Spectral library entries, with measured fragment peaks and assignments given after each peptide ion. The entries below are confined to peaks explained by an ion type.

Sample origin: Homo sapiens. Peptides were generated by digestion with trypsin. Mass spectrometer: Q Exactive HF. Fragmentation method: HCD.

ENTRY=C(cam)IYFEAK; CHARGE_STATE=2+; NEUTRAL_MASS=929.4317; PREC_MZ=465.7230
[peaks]
    84.045 (12) (imm(E-H2O))
    84.081 (25) (imm(K-NH3))
    86.097 (94) (imm(L/I))
    120.081 (32) (imm(F))
    129.102 (51) (y1-H2O)
    130.086 (13) (y1-NH3)
    133.043 (26) (a1)
    136.076 (38) (imm(Y))
    147.112 (26) (y1)
    200.140 (7) (y2-H2O)
    218.150 (34) (y2)
    246.127 (100) (a2)
    274.121 (9) (b2)
    283.144 (16) (internal-YF-CO)
    311.139 (15) (internal-YF)
    329.181 (14) (y3-H2O)
    347.193 (10) (y3)
    440.179 (8) (internal-YFE)
    494.261 (11) (y4)
    657.323 (21) (y5)
//
Posterior probability: 0.99

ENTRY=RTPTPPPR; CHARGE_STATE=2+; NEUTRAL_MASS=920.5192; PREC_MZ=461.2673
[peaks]
    70.066 (100) (imm(P))
    74.060 (12) (imm(T))
    112.087 (15) (imm(R-NH3))
    157.108 (15) (y1-H2O)
    175.119 (28) (y1)
    255.145 (5) (y2-NH3)
    268.154 (7) (b5-H2O^2)
    352.197 (8) (y3-NH3)
    449.250 (6) (y4-NH3)
    452.260 (15) (precursor-H2O^2)
    456.255 (11) (b4)
    466.274 (10) (y4)
    664.377 (7) (y6)
    765.419 (7) (y7)
//
Posterior probability: 0.99

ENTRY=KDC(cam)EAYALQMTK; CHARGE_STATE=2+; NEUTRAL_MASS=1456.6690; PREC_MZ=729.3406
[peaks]
    101.071 (17) (imm(Q))
    101.107 (13) (a1)
    104.053 (12) (imm(M))
    129.102 (100) (y1-H2O)
    130.086 (18) (y1-NH3)
    136.075 (23) (imm(Y))
    147.112 (44) (y1)
    226.117 (15) (b2-H2O)
    230.149 (11) (y2-H2O)
    242.149 (9) (internal-LQ)
    244.128 (13) (b2)
    248.159 (34) (y2)
    361.116 (9) (internal-C(cam)EA)
    379.200 (21) (y3)
    490.233 (12) (y4-NH3)
    507.255 (13) (y4)
    620.341 (11) (y5)
    691.379 (12) (y6)
    767.301 (13) (b6)
    838.335 (17) (b7)
    854.447 (12) (y7)
    925.471 (12) (y8)
    951.412 (17) (b8)
    1079.485 (14) (b9)
    1214.543 (11) (y10)
    1329.579 (14) (y11)
//
Posterior probability: 0.99

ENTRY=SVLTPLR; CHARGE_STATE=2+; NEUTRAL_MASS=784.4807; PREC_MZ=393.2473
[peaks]
    60.045 (8) (a1)
    70.066 (22) (imm(P))
    72.081 (39) (imm(V))
    74.060 (7) (imm(T))
    86.097 (87) (imm(L/I))
    159.112 (100) (a2)
    175.118 (20) (y1)
    187.107 (25) (b2)
    187.143 (8) (internal-LT-CO)
    215.138 (6) (internal-LT)
    368.227 (7) (y3-NH3)
    385.254 (17) (y3)
    486.299 (16) (y4)
    581.370 (4) (y5-H2O)
    599.384 (28) (y5)
//
Posterior probability: 0.95